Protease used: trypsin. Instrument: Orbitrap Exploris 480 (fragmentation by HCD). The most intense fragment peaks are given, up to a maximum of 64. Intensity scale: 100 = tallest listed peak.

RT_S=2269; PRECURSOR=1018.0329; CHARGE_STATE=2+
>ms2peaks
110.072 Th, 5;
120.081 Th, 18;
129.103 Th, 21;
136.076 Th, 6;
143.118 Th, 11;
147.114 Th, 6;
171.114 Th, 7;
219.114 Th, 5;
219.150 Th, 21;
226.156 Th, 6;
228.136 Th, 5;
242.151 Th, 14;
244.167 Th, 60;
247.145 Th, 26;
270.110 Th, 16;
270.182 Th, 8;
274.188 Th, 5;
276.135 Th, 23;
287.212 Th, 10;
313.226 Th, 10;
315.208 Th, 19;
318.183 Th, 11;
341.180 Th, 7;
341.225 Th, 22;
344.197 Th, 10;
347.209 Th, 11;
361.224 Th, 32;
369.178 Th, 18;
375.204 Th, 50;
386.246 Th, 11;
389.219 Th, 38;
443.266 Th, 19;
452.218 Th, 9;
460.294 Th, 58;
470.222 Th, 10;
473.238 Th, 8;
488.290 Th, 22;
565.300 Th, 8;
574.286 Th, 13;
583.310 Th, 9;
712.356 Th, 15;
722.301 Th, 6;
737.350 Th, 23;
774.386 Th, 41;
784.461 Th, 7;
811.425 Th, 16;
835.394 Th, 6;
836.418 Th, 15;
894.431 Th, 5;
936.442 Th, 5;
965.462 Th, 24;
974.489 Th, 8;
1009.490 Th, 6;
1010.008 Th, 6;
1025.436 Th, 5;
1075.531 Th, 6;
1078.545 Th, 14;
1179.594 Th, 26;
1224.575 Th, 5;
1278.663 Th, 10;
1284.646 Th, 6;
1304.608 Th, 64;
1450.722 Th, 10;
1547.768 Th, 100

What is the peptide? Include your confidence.
1. VFAGLPGDVTIEVYTGGDPK (very high, 99%)

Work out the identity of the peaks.
  120.08 immonium F
  129.10 y1-H2O
  136.08 immonium Y
  143.12 int GL-CO
  147.11 y1
  171.11 int GL
  219.11 int FA
  219.15 a2
  226.16 y2-H2O
  242.15 int AGL
  244.17 y2
  247.15 b2
  270.11 int PGD
  276.14 int FAG
  318.18 b3
  341.18 y3-H2O
  347.21 a4
  369.18 int PGDV
  375.20 b4
  389.22 int FAGL
  460.29 a5
  473.24 y5
  488.29 b5
  574.29 y6
  583.31 int PGDVTI
  737.35 y7
  774.39 y15^2
  836.42 y8
  965.46 y9
  1078.55 y10
  1179.59 y11
  1278.66 y12
  1450.72 y14
  1547.77 y15

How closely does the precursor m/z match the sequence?
The calculated value is m/z 1018.0228, and the resulting error is +10.0 ppm.